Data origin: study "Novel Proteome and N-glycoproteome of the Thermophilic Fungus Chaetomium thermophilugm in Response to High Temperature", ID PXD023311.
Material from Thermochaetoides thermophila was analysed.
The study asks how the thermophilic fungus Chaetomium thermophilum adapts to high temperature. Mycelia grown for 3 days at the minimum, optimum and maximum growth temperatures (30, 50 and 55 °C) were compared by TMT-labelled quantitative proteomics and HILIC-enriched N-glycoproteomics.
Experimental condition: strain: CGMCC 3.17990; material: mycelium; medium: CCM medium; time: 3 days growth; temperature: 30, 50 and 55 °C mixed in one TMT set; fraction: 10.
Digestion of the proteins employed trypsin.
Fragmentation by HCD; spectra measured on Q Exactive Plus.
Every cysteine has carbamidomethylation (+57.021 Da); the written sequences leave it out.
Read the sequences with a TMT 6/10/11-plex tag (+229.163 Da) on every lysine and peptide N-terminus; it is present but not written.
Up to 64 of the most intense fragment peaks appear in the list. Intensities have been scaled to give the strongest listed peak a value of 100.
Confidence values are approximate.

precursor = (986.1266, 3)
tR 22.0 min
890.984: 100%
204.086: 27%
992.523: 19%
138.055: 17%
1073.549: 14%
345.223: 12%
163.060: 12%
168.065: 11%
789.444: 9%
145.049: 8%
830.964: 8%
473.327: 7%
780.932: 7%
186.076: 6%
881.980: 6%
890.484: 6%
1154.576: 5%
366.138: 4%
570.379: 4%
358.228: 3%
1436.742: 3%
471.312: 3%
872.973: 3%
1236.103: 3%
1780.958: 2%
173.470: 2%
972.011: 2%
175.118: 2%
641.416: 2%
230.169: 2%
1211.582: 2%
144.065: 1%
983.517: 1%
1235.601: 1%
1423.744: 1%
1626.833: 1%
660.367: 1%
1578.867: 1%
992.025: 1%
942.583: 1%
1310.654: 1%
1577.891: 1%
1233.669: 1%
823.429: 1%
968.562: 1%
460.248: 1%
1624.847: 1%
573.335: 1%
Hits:
  QLVAN[Glycan:HexNAc2Hex6]YSIDGLR 90%
Theoretical neutral mass: 2955.3533 Da; Precursor error: +1.6 ppm; Share of listed intensity explained: 77%; Cleavages seen: 10 of 11; Species: Chaetomium thermophilum; Observed mass: 2955.358 Da; Residues the ladder does not order: G10-L11
Peak annotations:
890.984: 100% <Y1^2+>
204.086: 27% <oxonium HexNAc>
992.523: 19% <Y2^2+>
138.055: 17% <oxonium HexNAc fragment>
1073.549: 14% <Y3^2+>
345.223: 12% <y3>
163.060: 12% <?>
168.065: 11% <oxonium HexNAc-2H2O>
789.444: 9% <Y0^2+>
145.049: 8% <?>
830.964: 8% <?>
473.327: 7% <?>
780.932: 7% <?>
186.076: 6% <oxonium HexNAc-H2O>
881.980: 6% <?>
890.484: 6% <?>
1154.576: 5% <Y4^2+>
366.138: 4% <oxonium HexHexNAc>
570.379: 4% <b3>
358.228: 3% <b1>
1436.742: 3% <?>
471.312: 3% <b2>
872.973: 3% <?>
1236.103: 3% <Y5^2+ iso1>
1780.958: 2% <Y1>
173.470: 2% <?>
972.011: 2% <?>
175.118: 2% <y1>
641.416: 2% <b4>
230.169: 2% <cleaved tag>
1211.582: 2% <?>
144.065: 1% <oxonium HexNAc fragment>
983.517: 1% <?>
1235.601: 1% <Y5^2+>
1423.744: 1% <?>
1626.833: 1% <?>
660.367: 1% <y6>
1578.867: 1% <?>
992.025: 1% <?>
942.583: 1% <?>
1310.654: 1% <?>
1577.891: 1% <Y0>
1233.669: 1% <b9>
823.429: 1% <y7>
968.562: 1% <?>
460.248: 1% <y4>
1624.847: 1% <?>
573.335: 1% <y5>